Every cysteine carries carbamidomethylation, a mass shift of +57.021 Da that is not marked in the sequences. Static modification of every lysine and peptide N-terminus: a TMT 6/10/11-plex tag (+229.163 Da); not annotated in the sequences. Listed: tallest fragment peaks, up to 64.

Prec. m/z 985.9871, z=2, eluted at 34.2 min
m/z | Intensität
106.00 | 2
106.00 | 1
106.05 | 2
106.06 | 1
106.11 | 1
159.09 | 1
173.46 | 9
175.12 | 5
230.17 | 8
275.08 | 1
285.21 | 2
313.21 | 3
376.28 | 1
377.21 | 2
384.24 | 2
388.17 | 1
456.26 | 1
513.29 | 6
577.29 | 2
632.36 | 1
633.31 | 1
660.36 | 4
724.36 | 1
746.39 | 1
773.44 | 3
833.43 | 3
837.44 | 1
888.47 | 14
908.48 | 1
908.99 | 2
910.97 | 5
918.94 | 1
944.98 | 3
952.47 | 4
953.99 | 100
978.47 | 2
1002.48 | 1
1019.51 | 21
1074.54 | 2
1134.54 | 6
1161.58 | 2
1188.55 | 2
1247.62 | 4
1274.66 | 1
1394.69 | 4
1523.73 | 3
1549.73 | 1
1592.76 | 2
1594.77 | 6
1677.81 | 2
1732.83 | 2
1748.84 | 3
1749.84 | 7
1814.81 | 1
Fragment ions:
mz,ion
175.12,y1
633.31,y5
746.39,y6
833.43,y7
1019.51,y8
1134.54,y9
1247.62,y10
1394.69,y11
1523.73,y12
1594.77,y13
377.21,b1
577.29,b3
724.36,b4
837.44,b5
952.47,b6
456.26,y4-NH3
1002.48,y8-NH3
384.24,b2-CH4SO
513.29,b3-CH4SO
660.36,b4-CH4SO
773.44,b5-CH4SO
888.47,b6-CH4SO
1074.54,b7-CH4SO
1161.58,b8-CH4SO
1274.66,b9-CH4SO
953.99,parent-CH4SO(2+)
388.17,internal LCN
159.09,imm(W)
230.17,cleaved tag
Candidates, best first:
1. M(+15.99)AEFLDWSLCNLAR (confident)
Modifications: oxidation on M1
Formula: C84[13C]4H136N21[15N]O25S2
Monoisotopic mass: 1969.9593 Da
Explained intensity: 78%
Bond coverage: 10 of 13
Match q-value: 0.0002
Precursor neutral mass: 1969.960 Da
Order taken from the database: C10-A13

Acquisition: The sample comes from Homo sapiens. Experimental condition: material: sperm from semen; clinical group: normal. Protease for the digest: trypsin. The fragmentation method was HCD, and the measurements were made on Orbitrap Fusion.